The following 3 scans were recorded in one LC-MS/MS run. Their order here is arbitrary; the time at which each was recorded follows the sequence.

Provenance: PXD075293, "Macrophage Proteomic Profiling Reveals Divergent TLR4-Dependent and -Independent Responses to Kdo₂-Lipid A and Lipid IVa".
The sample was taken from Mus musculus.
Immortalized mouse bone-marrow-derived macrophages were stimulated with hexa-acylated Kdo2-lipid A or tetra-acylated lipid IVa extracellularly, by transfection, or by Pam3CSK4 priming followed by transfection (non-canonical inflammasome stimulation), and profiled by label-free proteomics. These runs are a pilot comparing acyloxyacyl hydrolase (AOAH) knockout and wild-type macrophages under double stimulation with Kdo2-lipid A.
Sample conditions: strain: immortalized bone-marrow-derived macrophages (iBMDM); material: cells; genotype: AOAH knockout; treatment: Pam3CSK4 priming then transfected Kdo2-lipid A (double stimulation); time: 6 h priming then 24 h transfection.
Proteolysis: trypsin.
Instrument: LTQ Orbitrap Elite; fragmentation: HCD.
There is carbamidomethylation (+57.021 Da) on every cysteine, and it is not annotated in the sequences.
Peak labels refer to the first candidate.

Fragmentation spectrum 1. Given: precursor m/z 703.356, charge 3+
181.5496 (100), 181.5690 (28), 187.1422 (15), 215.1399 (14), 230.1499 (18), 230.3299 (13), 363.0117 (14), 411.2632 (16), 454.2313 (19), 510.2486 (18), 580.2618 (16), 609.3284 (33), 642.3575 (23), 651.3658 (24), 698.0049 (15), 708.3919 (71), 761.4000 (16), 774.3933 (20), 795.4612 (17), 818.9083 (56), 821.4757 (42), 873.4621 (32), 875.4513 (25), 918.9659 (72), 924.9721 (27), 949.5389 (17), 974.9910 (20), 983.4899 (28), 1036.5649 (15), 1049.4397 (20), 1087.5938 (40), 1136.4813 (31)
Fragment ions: 454.2313: b5-H2O, 510.2486: y4, 580.2618: b11 2+, 609.3284: y5, 708.3919: y6, 761.4000: y13 2+, 818.9083: y14 2+, 821.4757: y7, 875.4513: y15 2+, 918.9659: y16 2+, 949.5389: y8, 974.9910: y17-NH3 2+, 983.4899: y17 2+, 1036.5649: y9
Best match: AAESIDQKNDSQLVVEAYK, very high
RT (min): 66.4

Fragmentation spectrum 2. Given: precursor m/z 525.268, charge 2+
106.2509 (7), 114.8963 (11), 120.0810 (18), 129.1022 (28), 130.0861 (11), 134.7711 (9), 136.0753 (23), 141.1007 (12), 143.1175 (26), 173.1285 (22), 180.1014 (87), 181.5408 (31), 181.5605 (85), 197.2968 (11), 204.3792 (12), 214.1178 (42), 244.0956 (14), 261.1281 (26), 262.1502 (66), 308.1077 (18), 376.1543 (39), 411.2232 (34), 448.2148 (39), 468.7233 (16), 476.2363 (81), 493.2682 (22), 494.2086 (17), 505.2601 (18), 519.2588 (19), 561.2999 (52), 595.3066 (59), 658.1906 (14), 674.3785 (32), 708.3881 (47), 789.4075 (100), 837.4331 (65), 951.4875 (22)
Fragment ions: 261.1281: b2, 262.1502: y2, 376.1543: b3, 448.2148: y4, 468.7233: y8 2+, 493.2682: parent-CH4SO 2+, 561.2999: y5, 674.3785: y6, 789.4075: y7
Best match: LM[+15.9949]DLLADSR, very high
RT (min): 67.9

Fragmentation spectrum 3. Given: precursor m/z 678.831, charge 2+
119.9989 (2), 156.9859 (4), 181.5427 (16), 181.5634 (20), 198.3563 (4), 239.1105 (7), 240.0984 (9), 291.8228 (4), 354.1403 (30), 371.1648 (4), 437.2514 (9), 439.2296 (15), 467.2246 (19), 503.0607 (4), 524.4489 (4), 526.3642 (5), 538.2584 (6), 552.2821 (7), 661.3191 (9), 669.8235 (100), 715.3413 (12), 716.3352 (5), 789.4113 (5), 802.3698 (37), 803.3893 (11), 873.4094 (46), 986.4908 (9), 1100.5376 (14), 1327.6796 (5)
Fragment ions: 239.1105: b2-H2O, 240.0984: b2-NH3, 354.1403: b3-NH3, 371.1648: b3, 437.2514: y3, 467.2246: b4-NH3, 538.2584: b5-NH3, 552.2821: y4, 669.8235: parent-H2O 2+, 715.3413: y5, 802.3698: y6, 873.4094: y7, 986.4908: y8, 1100.5376: y9
Best match: QQNLASYDYVR, very high
RT (min): 65.9